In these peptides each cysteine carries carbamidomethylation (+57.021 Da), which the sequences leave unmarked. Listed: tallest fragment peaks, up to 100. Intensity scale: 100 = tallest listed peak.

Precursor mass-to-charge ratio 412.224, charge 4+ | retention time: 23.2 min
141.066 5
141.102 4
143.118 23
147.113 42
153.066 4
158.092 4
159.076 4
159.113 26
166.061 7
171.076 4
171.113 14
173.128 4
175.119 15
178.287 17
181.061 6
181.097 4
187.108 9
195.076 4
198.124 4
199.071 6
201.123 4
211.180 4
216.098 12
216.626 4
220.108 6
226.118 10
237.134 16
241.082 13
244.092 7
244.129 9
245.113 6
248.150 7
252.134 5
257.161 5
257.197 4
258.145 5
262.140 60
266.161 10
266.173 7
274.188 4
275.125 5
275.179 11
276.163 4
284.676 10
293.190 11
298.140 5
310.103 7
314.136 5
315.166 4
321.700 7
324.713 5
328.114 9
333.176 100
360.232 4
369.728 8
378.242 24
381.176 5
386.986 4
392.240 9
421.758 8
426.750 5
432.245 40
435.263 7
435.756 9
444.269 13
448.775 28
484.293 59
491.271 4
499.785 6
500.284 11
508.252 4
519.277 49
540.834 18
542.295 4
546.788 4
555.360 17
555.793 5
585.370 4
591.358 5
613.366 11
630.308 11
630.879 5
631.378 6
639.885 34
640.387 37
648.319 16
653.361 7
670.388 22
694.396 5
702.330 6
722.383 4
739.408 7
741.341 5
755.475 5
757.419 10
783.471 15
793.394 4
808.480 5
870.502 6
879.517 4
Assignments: 147.11 y1 +K, 262.14 y2 +D, 333.18 y3 +A, 432.25 y4 +V, 216.63 y4++, 519.28 y5 +S, 648.32 y6 +E, 257.20 b2 +KK, 500.28 b4 +NE, 613.37 b5 +L, 670.39 b6 +G, 783.47 b7 +L, 392.24 b7++, 870.50 b8 +S, 435.76 b8++, 499.79 b9++ +Q, 244.13 y2-H2O, 245.11 y2-NH3, 315.17 y3-H2O, 630.31 y6-H2O, 508.25 y10-H2O++, 653.36 b6-NH3, 426.75 b8-H2O++, 491.27 b9-NH3++, 555.79 b10-NH3++, 585.37 a5, 755.48 a7, 258.15 int(GLS)
Top candidate: KKNELGLSQESVADK
Confidence: firm, 99%
Modified residues: none; Elemental formula: C69H120N20O26; Cleavages seen: 12 of 14; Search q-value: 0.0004; Source protein: Phage repressor protein CI (ECs_0274, Q8X7M5); Organism: Escherichia coli

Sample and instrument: Taxon: Escherichia coli. Sample details: run type: fraction series; strain: K12; material: affinity pull-down eluate from cell lysate; genotype: SPA-tagged nusG; treatment: anti-FLAG pull-down, bait NusG; extract: sulfo-SDA crosslinked tryptic peptides, peptide size exclusion fraction; fraction: SEC fraction 10. Proteins were proteolysed with trypsin. Note that the instrument was Orbitrap Fusion Lumos.